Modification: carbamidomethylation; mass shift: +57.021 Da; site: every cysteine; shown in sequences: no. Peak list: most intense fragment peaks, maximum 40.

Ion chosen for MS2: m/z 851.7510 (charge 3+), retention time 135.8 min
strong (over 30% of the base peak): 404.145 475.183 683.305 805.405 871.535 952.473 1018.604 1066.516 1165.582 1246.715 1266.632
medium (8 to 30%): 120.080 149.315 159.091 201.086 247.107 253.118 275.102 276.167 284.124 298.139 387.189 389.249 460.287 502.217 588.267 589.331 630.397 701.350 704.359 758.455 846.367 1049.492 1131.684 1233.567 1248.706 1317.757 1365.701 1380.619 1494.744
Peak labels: 120.080 immonium F, 201.086 int EA, 247.107 a2, 275.102 b2, 276.167 y2, 389.249 y3, 404.145 b3, 460.287 y4, 475.183 b4, 588.267 b5, 589.331 y5, 701.350 b6, 704.359 y6, 805.405 y7, 952.473 y8, 1049.492 y9-NH3, 1066.516 y9, 1165.582 y10, 1266.632 y11, 1365.701 y12, 1494.744 y13
What it could be: {"[Gln->pyro-Glu]-QYEALLQTEEVTVNFTDEAITR": "firm, 99%"}
Modifications: cyclisation to pyroglutamate on the N-terminus
Elemental formula: C112H173N27O41
Monoisotopic mass: 2552.2282 Da
Precursor mass error: +1.2 ppm
Intensity explained: 62%
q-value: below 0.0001
Residues whose order the peaks leave open: Q1-Y2, Q7-E9, T21-R22

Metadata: Sampled organism(s): Staphylococcus aureus. Protease: trypsin. Source instrument: Orbitrap Fusion Lumos.